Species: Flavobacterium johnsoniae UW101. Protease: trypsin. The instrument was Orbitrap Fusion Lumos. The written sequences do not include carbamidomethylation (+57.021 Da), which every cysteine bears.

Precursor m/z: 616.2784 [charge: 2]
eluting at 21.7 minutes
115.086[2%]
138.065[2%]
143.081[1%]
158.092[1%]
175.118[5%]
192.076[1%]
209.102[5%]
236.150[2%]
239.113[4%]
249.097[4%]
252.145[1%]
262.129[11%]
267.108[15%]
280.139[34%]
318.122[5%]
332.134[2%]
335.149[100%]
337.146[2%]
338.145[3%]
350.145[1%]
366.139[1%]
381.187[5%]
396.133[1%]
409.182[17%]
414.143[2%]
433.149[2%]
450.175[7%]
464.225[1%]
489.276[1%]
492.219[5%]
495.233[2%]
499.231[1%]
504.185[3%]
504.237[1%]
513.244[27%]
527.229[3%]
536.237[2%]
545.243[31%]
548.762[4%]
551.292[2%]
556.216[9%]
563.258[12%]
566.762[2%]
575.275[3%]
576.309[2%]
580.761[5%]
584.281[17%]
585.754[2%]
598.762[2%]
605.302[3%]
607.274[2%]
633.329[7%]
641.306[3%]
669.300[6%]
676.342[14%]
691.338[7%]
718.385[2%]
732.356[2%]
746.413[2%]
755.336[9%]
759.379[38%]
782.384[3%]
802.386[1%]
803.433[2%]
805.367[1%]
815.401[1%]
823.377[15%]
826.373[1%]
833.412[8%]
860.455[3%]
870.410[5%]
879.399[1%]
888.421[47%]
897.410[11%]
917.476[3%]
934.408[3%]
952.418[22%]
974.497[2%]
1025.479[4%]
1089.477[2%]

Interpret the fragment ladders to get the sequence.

The 2+ precursor ion, m/z 616.2784, has neutral mass 1230.542 Da.

y-ion ladder, read starting at the C-terminus, from H2O plus a proton (19.018):
y1 175.118: +156.100 = R
y2 335.149: +160.031 = C(+57.02)
y3 450.175: +115.026 = D
y4 563.258: +113.083 = L/I
y5 676.342: +113.084 = L/I
y6 823.377: +147.035 = M(+15.99)
y7 952.418: +129.041 = E
y8 1089.477: +137.059 = H
MH+ exceeds the last y ion by 142.07, corresponding to a mass that would fit A + A

From a start of one proton (1.007), the b ions read from the N-terminal end:
b2 143.081: +142.074 = a mass that would fit A + A
b3 280.139: +137.058 = H
b4 409.182: +129.043 = E
b5 556.216: +147.034 = M(+15.99)
b6 669.300: +113.084 = L/I
b7 782.384: +113.084 = L/I
b8 897.410: +115.026 = D
The last b ion falls 316.13 short of MH+ minus water, which corresponds to a gap, perhaps C(+57.02) + R

So far the sequence reads <gap 142.074>HEM(+15.99)LLDCR, with masses in place of the unread parts. L is written for L/I.

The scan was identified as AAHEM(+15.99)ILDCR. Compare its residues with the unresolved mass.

AA accounts for the 142.074 gap (calc. 142.074).
The whole peptide comes to 1230.549 Da, against 1230.542 measured.

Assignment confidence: 99%
Ions assigned:
175.118	y1
335.149	y2
450.175	y3
563.258	y4
676.342	y5
823.377	y6
952.418	y7
1089.477	y8
545.243	y8²⁺
580.761	y9²⁺
143.081	b2
280.139	b3
409.182	b4
556.216	b5
669.300	b6
782.384	b7
897.410	b8
158.092	y1-NH3
318.122	y2-NH3
433.149	y3-NH3
759.379	y6-CH4SO
805.367	y6-H2O
888.421	y7-CH4SO
934.408	y7-H2O
1025.479	y8-CH4SO
513.244	y8-CH4SO²⁺
536.237	y8-H2O²⁺
548.762	y9-CH4SO²⁺
262.129	b3-H2O
492.219	b5-CH4SO
605.302	b6-CH4SO
718.385	b7-CH4SO
833.412	b8-CH4SO
879.399	b8-H2O
115.086	a2
252.145	a3
381.187	a4
641.306	a6
584.281	precursor-CH4SO²⁺
607.274	precursor-H2O²⁺
209.102	AH internal
239.113	HE-CO internal
249.097	HE-H2O internal
267.108	HE internal
338.145	AHE internal
396.133	HEM(+15.99)-H2O internal
414.143	HEM(+15.99) internal
527.229	HEM(+15.99)I internal